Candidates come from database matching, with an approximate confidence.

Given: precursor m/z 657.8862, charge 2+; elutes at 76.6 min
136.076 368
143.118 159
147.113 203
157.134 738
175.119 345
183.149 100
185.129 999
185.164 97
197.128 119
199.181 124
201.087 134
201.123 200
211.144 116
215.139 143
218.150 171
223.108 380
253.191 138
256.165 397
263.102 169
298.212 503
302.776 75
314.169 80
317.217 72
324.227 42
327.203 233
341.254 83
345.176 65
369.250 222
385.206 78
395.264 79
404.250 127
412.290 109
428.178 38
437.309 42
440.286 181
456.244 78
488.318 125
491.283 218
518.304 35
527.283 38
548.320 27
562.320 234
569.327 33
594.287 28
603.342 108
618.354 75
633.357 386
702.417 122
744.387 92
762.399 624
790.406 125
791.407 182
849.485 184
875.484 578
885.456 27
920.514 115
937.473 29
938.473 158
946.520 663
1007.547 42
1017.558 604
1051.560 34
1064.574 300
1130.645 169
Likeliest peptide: ALLAALEAASSVAK 0.99
Intensity explained: 63%; Measured neutral mass: 1313.758 Da; Stretches of unproven order: A1-L2
Ions assigned: b(2) at 185.129; a(2) at 157.134; y(10) at 946.520; y(8) at 762.399; y(11) at 1017.558; y(9) at 875.484; b(3) at 298.212; internal-LAA at 256.165; y(7) at 633.357; y(6) at 562.320; b(4) at 369.250; y(5) at 491.283; y(1) at 147.113; y(2)-NH3 at 201.123; b(5) at 440.286; y(2) at 218.150; y(12) at 1130.645; internal-EA at 201.087; y(4) at 404.250; a(5) at 412.290; y(8)-H2O at 744.387; a(4) at 341.254; internal-ALE at 314.169; internal-AALE at 385.206; y(3) at 317.217; internal-ASSV at 345.176

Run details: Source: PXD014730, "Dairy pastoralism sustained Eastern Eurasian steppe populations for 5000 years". Protein digestion was performed with trypsin. Recorded on Q Exactive.